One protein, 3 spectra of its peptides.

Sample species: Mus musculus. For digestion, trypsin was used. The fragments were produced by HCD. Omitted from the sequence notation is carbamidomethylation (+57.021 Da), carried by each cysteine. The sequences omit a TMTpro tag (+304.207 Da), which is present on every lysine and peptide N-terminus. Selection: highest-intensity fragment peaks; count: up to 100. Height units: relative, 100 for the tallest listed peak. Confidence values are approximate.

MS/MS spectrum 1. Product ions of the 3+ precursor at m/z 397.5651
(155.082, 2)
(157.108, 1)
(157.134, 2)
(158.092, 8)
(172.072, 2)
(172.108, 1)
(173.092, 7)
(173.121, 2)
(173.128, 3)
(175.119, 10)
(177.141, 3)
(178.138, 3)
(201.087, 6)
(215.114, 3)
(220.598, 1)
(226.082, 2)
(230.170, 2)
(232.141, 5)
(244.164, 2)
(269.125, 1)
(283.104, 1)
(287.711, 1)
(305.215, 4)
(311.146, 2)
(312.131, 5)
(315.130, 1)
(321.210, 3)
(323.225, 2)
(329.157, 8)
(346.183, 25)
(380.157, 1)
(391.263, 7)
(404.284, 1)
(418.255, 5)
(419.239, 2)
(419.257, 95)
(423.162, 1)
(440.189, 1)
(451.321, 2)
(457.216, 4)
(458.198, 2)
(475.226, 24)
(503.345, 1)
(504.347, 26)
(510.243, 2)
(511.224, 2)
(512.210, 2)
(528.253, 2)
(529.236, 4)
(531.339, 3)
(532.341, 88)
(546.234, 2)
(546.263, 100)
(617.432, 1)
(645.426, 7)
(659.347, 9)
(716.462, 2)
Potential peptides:
- NLLAENGR (near certain, 99%)
What each peak is: 157.11 y1-18; 158.09 y1-17; 172.07 internal NG; 173.09 internal AE-28; 175.12 y1; 201.09 internal AE; 215.11 y2-17; 232.14 y2; 305.22 tag ion; 315.13 internal AEN; 329.16 y3-17; 346.18 y3; 391.26 a1; 419.26 b1; 457.22 y4-18; 458.20 y4-17; 475.23 y4; 504.35 a2; 528.25 y5-18; 529.24 y5-17; 532.34 b2; 546.26 y5; 617.43 a3; 645.43 b3; 659.35 y6; 716.46 b4

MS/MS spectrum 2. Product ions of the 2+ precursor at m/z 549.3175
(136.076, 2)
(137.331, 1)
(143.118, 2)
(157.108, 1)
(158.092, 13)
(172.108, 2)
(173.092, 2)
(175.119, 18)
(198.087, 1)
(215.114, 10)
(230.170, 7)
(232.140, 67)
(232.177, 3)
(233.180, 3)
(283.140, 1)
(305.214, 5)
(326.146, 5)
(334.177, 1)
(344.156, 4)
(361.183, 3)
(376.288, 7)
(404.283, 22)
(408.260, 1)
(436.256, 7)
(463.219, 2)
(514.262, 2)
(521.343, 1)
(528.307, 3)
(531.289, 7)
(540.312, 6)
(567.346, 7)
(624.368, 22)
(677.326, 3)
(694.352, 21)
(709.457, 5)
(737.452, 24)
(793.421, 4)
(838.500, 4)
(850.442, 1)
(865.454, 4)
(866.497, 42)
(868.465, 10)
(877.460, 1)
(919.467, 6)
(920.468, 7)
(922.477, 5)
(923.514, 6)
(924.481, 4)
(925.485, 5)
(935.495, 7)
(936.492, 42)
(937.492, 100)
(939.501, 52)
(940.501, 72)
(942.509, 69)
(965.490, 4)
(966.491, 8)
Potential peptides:
- VYGIEGR (near certain, 99%)
What each peak is: 136.08 imm Y; 157.11 y1-18; 158.09 y1-17; 175.12 y1; 215.11 y2-17; 232.14 y2; 305.21 tag ion; 334.18 internal YGI; 344.16 y3-17; 361.18 y3; 376.29 a1; 404.28 b1; 463.22 internal YGIE; 514.26 y5-17; 531.29 y5; 540.31 precursor-18^2; 567.35 b2; 624.37 b3; 677.33 y6-17; 694.35 y6; 709.46 a4; 737.45 b4; 838.50 a5; 866.50 b5; 923.51 b6

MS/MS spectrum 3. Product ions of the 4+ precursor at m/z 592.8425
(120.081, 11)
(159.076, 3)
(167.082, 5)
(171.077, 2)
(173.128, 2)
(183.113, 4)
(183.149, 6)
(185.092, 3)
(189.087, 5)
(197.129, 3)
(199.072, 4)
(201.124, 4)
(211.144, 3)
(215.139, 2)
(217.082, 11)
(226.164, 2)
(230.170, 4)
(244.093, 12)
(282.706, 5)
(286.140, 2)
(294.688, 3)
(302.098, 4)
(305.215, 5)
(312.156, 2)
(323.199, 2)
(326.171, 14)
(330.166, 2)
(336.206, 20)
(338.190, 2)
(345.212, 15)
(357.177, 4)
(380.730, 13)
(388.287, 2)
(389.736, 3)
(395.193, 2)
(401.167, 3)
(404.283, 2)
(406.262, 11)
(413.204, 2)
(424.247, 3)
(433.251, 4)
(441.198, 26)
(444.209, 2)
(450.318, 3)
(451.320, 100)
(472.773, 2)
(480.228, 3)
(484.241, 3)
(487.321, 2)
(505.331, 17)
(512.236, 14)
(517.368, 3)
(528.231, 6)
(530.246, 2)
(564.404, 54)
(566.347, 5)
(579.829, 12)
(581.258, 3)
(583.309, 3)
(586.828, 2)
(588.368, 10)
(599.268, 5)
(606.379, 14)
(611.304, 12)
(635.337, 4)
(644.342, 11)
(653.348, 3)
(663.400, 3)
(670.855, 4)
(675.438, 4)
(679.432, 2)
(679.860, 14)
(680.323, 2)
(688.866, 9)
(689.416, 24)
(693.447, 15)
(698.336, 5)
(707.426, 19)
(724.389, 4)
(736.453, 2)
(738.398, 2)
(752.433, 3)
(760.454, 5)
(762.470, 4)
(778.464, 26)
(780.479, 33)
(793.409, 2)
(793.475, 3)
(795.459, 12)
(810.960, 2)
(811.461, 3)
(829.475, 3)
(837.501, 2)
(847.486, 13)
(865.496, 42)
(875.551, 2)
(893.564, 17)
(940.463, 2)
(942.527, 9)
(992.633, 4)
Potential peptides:
- TVTTASPLDDAVLSELK (near certain, 99%)
What each peak is: 159.08 internal AS; 167.08 internal SP-18; 173.13 internal VT-28; 183.11 internal VT-18; 183.15 internal PL-28; 185.09 internal SP; 189.09 internal SE-28; 199.07 internal SE-18; 201.12 internal VT; 211.14 internal PL; 217.08 internal SE; 226.16 y1^2; 282.71 y2^2; 286.14 internal DAV; 302.10 internal DDA; 305.22 tag ion; 312.16 internal LSE-18; 326.17 internal PLD; 330.17 internal LSE; 357.18 internal TASP; 401.17 internal DDAV; 406.26 b1; 413.20 internal SPLD; 441.20 internal PLDD; 451.32 y1; 487.32 b2-18; 505.33 b2; 512.24 internal PLDDA; 564.40 y2; 588.37 b3-18; 606.38 b3; 611.30 internal PLDDAV; 675.44 y3-18; 679.43 a4; 689.42 b4-18; 693.45 y3; 707.43 b4; 752.43 y11^2; 760.45 b5-18; 762.47 y4-18; 778.46 b5; 780.48 y4; 837.50 a6; 847.49 b6-18; 865.50 b6; 875.55 y5-18; 893.56 y5; 992.63 y6

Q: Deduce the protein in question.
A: ATP synthase peripheral stalk subunit OSCP, mitochondrial (Atp5po, Q9DB20).

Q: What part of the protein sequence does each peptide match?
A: VYGIEGR (34-40), NLLAENGR (110-117), TVTTASPLDDAVLSELK (142-158).

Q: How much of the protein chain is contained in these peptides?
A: 15% of the sequence (32 out of 213 residues).